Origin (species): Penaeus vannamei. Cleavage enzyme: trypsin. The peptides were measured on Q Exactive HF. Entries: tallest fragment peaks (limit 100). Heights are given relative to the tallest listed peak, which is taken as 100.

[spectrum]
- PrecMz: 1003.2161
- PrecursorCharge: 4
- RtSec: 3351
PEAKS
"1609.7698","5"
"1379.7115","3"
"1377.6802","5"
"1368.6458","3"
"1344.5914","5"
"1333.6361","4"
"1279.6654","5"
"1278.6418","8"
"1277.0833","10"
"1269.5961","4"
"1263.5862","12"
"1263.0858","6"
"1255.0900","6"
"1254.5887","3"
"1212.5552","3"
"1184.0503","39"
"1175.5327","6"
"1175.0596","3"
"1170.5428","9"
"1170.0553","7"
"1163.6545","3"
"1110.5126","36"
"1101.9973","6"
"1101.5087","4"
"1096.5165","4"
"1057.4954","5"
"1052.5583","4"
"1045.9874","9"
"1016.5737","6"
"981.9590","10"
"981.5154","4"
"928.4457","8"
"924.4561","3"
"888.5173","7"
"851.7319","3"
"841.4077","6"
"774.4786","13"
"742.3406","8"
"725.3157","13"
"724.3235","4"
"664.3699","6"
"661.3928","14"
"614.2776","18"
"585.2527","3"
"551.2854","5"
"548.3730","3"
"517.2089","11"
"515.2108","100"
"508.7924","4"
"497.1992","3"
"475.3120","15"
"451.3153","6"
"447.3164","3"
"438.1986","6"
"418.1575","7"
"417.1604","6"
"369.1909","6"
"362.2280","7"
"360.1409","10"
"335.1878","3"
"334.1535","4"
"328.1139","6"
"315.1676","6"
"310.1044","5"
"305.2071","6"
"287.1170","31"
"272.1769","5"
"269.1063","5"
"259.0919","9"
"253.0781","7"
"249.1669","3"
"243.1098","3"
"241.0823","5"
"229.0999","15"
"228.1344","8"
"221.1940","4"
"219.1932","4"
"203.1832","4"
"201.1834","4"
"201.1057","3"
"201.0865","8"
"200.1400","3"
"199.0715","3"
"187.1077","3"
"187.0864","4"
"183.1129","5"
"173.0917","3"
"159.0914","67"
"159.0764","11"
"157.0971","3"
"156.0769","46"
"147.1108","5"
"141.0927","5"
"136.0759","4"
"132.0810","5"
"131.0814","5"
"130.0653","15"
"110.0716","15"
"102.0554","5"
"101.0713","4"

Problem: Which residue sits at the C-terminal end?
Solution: Histidine (H).

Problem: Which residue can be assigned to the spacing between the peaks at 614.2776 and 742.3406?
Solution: The step is 128.0630; glutamine (Q) has residue mass 128.0586 and matches it.

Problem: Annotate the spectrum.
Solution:
156.0769  y(1) +H
287.1170  y(2) +M
418.1575  y(3) +M
515.2108  y(4) +P
614.2776  y(5) +V
742.3406  y(6) +Q
841.4077  y(7) +V
928.4457  y(8) +S
1057.4954  y(9) +E
1344.5914  y(12) +SAE
362.2280  b(1) +[+304.2054]-G
475.3120  b(2) +L
661.3928  b(3) +W
774.4786  b(4) +L
888.5173  b(5) +N
1016.5737  b(6) +Q
1163.6545  b(7) +F
1609.7698  b(11)
924.4561  b(13)^2+ +TH
981.9590  b(14)^2+ +D
1045.9874  b(15)^2+ +Q
1110.5126  b(16)^2+ +E
1184.0503  b(17)^2+ +F
1277.0833  b(18)^2+ +W
1333.6361  b(19)^2+ +I
269.1063  y(2)-H2O
497.1992  y(4)-H2O
725.3157  y(6)-NH3
585.2527  y(10)-NH3^2+
1101.5087  b(16)-H2O^2+
1101.9973  b(16)-NH3^2+
1175.0596  b(17)-H2O^2+
1175.5327  b(17)-NH3^2+
1368.6458  b(20)-NH3^2+
447.3164  a(2)
131.0814  int SA-CO
159.0764  int SA
173.0917  int AE-CO
187.1077  int SV
200.1400  int LN-CO
201.0865  int AE
201.1057  int PM-CO
228.1344  int LN
229.0999  int PM
241.0823  int EE-H2O
243.1098  int NQ
259.0919  int EE
315.1676  int SVQ
334.1535  int FW
360.1409  int PMM
417.1604  int SAEE
101.0713  Imm-Q
102.0554  Imm-E
110.0716  Imm-H
159.0914  Imm-W

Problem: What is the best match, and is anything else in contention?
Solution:
  [+304.2054]-GLWLNQFDESDTHDQEFWISAEESVQVPMMH (confidence 99%)